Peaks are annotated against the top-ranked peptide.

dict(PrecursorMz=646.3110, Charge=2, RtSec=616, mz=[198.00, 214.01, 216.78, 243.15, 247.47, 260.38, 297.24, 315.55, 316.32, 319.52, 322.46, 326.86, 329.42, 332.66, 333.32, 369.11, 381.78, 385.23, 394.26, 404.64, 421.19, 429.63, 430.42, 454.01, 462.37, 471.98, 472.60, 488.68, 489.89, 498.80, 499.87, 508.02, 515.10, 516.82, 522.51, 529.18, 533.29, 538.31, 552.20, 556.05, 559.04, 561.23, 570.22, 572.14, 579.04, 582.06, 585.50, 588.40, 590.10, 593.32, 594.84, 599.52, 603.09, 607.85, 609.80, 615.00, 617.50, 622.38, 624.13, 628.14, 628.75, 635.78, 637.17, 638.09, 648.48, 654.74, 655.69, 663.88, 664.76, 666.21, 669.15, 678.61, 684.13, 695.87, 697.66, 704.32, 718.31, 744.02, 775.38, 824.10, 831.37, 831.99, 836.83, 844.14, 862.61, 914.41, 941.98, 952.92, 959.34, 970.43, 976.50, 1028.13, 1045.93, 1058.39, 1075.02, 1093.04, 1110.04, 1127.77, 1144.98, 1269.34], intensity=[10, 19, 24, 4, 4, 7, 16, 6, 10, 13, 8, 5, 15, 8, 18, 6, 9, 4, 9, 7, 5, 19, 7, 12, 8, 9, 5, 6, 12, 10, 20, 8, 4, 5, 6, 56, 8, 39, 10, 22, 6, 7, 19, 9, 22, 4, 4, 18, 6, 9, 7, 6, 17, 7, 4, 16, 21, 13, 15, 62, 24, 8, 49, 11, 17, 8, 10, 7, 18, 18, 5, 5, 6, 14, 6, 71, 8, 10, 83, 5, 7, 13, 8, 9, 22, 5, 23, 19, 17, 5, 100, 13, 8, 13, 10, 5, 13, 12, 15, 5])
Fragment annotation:
y3 333.32
y5 533.29
y7 704.32
y8 775.38
y9 862.61
y10 976.50
y11++ 538.31
y12++ 603.09
b6 588.40
b10 959.34
b6-H2O 570.22
b3 or y3-NH3 316.32
precursor-H2O++ 637.17
Assignment: SEVNSAGNEASVK, probability 0.99
Mods: none
Formula: C51H86N16O23
Error: +1.8 ppm
Share of listed intensity explained: 32%
Protein: Uncharacterized protein (Defa_10680, A0ABQ0E7W1)
Position in protein: 2-14
Species: Desulfovibrio falkowii
Residues whose order the peaks leave open: G7-N8, E9-A10, S11-K13

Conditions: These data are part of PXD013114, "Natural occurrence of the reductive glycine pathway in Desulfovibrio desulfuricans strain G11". The sample under study is from Desulfovibrio falkowii. Cell pellets sonicated; 10 µg protein on C18 Empore stage-tip, DTT reduction, alkylation, on-tip trypsin digestion; nanoLC (Magic C18AQ) with LTQ-Orbitrap XL, label-free. The sample: strain: G11 (DSM 7057); material: cells; medium: heterotrophic (acetate/H2/CO2/sulphate); time: late exponential phase. The proteins had been digested by trypsin. The data were collected using CID fragmentation. Fragment masses are of low resolution, good to about 0.5 m/z.